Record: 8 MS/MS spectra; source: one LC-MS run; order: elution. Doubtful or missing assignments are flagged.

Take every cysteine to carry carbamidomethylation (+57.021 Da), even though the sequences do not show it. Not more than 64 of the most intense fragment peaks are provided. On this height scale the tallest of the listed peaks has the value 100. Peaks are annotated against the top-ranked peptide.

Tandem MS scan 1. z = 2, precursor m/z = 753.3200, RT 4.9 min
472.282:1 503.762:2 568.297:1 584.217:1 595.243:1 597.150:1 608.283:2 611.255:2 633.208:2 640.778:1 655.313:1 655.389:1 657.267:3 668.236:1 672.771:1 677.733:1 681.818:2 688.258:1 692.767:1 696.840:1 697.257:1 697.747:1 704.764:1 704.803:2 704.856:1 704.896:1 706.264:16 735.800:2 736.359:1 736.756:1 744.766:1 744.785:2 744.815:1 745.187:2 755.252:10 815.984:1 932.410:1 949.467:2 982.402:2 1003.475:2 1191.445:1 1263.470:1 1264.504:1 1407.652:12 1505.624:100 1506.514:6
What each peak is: y10 982.402, b5 611.255, p-NH3 2+ 744.815, p 1505.624
Peptide matches:
- S[Phospho]RLSSSSSNDSGNK [0.40]
- SRLS[Phospho]SSSSNDSGNK [0.15]
The site of the modification is ambiguous.
Observed mass: 1504.625 Da

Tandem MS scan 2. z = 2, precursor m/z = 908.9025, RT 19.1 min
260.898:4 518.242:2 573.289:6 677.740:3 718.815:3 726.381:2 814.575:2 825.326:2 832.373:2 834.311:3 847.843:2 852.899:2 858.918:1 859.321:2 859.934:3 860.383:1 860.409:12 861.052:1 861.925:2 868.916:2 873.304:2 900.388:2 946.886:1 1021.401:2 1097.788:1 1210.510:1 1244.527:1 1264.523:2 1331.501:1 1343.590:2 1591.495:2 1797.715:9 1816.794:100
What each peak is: y7 859.321, y11 1244.527, y12 1343.590, b5 573.289, b7-NH3 726.381, p-NH3 2+ 900.388, p 1816.794
Peptide matches:
- SKEEVGINTETSS[Phospho]AER [0.25]
- SKEEVGINTETS[Phospho]SAER [0.25]
- SKEEVGINTET[Phospho]SSAER [0.10]
The site of the modification is ambiguous.
Observed mass: 1815.790 Da

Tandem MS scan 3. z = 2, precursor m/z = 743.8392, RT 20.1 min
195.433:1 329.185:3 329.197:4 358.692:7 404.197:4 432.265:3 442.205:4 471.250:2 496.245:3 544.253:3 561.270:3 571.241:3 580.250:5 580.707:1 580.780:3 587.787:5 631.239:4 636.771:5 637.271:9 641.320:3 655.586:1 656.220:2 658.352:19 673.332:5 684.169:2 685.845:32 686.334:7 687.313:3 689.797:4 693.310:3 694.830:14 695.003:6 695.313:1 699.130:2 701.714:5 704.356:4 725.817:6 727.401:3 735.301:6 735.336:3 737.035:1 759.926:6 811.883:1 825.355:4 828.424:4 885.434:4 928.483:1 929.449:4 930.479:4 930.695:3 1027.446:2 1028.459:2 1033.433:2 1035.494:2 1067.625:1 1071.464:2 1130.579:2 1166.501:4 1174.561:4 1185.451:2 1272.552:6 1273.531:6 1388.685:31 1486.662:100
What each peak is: y3 432.265, y5 658.352, y6 825.355, y8 1027.446, y10 1272.552, y10 2+ 636.771, y11 2+ 693.310, b3 329.185, b5 561.270, y5-NH3 641.320, y7-H3PO4 828.424, y9-NH3 2+ 571.241, y10-H3PO4 1174.561, y10-H3PO4 2+ 587.787, b4-H2O 442.205, b5-NH3 544.253, p 1486.662
Peptide matches:
- TLNMTTS[Phospho]PEEKR [0.98]
Modifications: phosphorylation on S7; Intensity explained: 43%; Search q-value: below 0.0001; Observed mass: 1485.664 Da

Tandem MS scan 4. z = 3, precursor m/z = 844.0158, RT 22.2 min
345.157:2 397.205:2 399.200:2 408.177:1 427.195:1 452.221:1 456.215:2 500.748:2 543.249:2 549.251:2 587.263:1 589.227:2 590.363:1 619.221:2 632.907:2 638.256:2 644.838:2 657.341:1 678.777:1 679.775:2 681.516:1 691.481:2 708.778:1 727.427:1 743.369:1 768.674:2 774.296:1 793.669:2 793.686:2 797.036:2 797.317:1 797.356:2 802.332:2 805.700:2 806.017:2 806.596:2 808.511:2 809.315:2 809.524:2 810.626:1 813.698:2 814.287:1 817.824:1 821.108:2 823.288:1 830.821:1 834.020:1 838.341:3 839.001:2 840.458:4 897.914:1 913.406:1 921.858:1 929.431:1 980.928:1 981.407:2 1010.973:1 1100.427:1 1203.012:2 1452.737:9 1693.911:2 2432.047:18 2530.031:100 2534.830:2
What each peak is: y3 399.200, y4 456.215, y5 543.249, y8 840.458, y9 2+ 500.748, y19 2+ 1100.427, y10-NH3 2+ 549.251, b7-H2O 2+ 408.177, p-NH3 3+ 838.341, p 2530.031
Peptide matches:
- TKTEEDETS[Phospho]EDANCLALSGHDK [0.50]
- TKTEEDET[Phospho]SEDANCLALSGHDK [0.15]
- T[Phospho]KTEEDETSEDANCLALSGHDK [0.15]
- TKT[Phospho]EEDETSEDANCLALSGHDK [0.10]
The site of the modification is ambiguous.
Observed mass: 2529.026 Da

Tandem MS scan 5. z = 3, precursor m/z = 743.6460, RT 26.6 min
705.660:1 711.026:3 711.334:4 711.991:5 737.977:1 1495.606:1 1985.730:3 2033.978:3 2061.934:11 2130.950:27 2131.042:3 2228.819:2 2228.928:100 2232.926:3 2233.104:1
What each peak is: y18 2061.934, p-NH3 3+ 737.977, p 2228.928
Peptide matches:
- S[Phospho]PPRPSPGSLHY[Phospho]SDEDVTK [0.10]
- S[Phospho]PPRPS[Phospho]PGSLHYSDEDVTK [0.10]
- S[Phospho]PPRPSPGSLHYS[Phospho]DEDVTK [0.10]
The site of the modification is ambiguous.
Observed mass: 2227.916 Da

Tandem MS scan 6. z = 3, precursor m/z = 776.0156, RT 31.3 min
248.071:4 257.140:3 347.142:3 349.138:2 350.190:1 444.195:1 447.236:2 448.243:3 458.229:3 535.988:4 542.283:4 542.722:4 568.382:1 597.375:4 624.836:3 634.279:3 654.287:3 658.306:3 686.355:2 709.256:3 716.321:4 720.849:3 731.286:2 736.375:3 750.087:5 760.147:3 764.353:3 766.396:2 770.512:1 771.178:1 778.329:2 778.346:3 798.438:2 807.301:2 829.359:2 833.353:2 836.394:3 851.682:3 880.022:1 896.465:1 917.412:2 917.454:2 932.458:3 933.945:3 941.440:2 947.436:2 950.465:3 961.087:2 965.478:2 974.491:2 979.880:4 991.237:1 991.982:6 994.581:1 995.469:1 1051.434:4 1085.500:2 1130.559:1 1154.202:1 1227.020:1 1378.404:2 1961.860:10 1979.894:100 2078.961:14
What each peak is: y3 447.236, y7 917.454, y8 2+ 542.722, y16 1979.894, y17 2078.961, b2 248.071, b3 347.142, b4 444.195, y14-H3PO4 2+ 836.394, y16-H2O 1961.860, b6-NH3 654.287, internal TNEL 458.229
Peptide matches:
- SCVPLNTNELNS[Phospho]NENIHYK [0.85]
- SCVPLNT[Phospho]NELNSNENIHYK [0.05]
The site of the modification is ambiguous.
Modifications: phosphorylation on S12; Intensity explained: 54%; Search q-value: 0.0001; Observed mass: 2325.025 Da

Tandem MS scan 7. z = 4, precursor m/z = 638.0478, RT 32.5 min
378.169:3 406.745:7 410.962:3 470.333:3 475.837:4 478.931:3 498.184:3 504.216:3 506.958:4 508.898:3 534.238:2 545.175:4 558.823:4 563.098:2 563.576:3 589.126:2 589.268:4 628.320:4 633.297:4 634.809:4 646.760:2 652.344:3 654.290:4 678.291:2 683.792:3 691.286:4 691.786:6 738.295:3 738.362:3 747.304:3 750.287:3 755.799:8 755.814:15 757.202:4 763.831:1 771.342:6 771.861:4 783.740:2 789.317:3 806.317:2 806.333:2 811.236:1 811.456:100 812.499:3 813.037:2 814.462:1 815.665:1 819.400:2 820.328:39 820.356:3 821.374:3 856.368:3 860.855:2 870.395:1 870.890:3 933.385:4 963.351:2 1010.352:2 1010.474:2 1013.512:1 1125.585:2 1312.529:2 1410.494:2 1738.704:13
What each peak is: y4 470.333, y7 811.456, b13 2+ 691.286, b14 2+ 755.799, b15 2+ 820.328, b16 1738.704, b12-H2O 2+ 646.760, b15-H3PO4 2+ 771.342, b16-H2O 2+ 860.855, b13 2+ 13C 691.786
Peptide matches:
- KVSGDSS[Phospho]HTETTAEEVPEDPLLK [0.10]
- KVSGDS[Phospho]SHTETTAEEVPEDPLLK [0.10]
- KVS[Phospho]GDSSHTETTAEEVPEDPLLK [0.10]
- KVSGDSSHTET[Phospho]TAEEVPEDPLLK [0.10]
The site of the modification is ambiguous.
Observed mass: 2548.162 Da

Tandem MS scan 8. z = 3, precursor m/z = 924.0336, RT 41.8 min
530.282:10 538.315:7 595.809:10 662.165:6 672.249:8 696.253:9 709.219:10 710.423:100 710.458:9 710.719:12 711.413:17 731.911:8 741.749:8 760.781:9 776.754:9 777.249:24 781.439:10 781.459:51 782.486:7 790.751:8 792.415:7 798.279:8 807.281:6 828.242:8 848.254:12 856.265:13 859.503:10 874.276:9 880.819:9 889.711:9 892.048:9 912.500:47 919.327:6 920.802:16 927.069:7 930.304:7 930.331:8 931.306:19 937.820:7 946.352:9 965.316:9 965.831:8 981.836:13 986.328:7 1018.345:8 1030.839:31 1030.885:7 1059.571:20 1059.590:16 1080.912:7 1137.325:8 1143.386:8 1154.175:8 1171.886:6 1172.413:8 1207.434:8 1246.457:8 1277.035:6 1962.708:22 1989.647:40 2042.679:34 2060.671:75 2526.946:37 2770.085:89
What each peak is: y8 710.423, y9 781.459, y10 912.500, y11 1059.571, y11 2+ 530.282, y12 2+ 595.809, b8 919.327, b12 2+ 709.219, b13 2+ 790.751, b14 2+ 856.265, b16 1989.647, b17 2060.671, b17 2+ 1030.839, b20 2+ 1143.386, b22 2+ 1207.434, b23 2526.946, b6-H2O 672.249, b13-H3PO4 2+ 741.749, b14-H3PO4 2+ 807.281, b15-H3PO4 2+ 880.819, b15-H2O 2+ 920.802, b16-H3PO4 2+ 946.352, b16-H2O 2+ 986.328, b17-H3PO4 1962.708, b17-H2O 2042.679, p 2770.085
Peptide matches:
- EDDSKDNDS[Phospho]ESDYMFMAPGAGAIPK [0.55]
- EDDSKDNDSES[Phospho]DYMFMAPGAGAIPK [0.25]
- EDDS[Phospho]KDNDSESDYMFMAPGAGAIPK [0.05]
The site of the modification is ambiguous.
Observed mass: 2769.079 Da

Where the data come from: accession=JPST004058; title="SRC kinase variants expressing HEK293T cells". Sampled organism(s): Homo sapiens. The sample: strain: HEK293T; material: cell lysate; extract: TiO2 phosphopeptide enrichment; genotype: GFP only (control). The proteins had been digested by trypsin.